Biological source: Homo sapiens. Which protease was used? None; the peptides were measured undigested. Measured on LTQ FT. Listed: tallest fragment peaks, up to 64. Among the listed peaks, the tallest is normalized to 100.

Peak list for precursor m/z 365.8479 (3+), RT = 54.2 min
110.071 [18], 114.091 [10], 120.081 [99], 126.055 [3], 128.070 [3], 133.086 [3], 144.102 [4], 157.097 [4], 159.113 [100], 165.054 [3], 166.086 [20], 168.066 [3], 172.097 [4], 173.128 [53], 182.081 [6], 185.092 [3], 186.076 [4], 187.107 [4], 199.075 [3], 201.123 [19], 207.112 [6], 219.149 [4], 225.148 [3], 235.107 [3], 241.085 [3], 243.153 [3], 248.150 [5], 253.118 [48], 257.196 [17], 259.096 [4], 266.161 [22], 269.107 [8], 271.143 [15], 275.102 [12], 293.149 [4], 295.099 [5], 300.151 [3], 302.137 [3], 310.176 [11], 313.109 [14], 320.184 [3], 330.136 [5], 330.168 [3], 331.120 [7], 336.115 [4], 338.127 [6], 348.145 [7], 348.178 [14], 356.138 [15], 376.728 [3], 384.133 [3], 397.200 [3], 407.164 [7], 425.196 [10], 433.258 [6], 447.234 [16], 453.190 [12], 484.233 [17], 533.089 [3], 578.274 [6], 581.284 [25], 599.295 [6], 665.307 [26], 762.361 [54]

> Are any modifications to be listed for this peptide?
Negative.

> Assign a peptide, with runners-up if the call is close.
SVFPSMHKY
Match confidence: almost certain, 99%

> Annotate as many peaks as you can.
182.081 = y1, 310.176 = y2, 447.234 = y3, 578.274 = y4, 665.307 = y5, 762.361 = y6, 187.107 = b2, 293.149 = y2-NH3, 159.113 = a2, 157.097 = int(PS-CO), 185.092 = int(PS), 266.161 = int(HK), 269.107 = int(MH), 338.127 = int(SMH-H2O), 356.138 = int(SMH), 397.200 = int(MHK), 453.190 = int(PSMH), 484.233 = int(SMHK), 581.284 = int(PSMHK), 110.071 = immonium H, 120.081 = immonium F

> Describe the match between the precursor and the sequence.
The expected m/z is 365.8479, making the error 0.0 ppm.

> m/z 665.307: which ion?
m/z 665.307 = y5; the last 5 residues (SMHKY), charge 1+.

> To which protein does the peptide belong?
Very long chain fatty acid elongase 2 (ELOVL2, Q9NXB9), residues 190 to 198.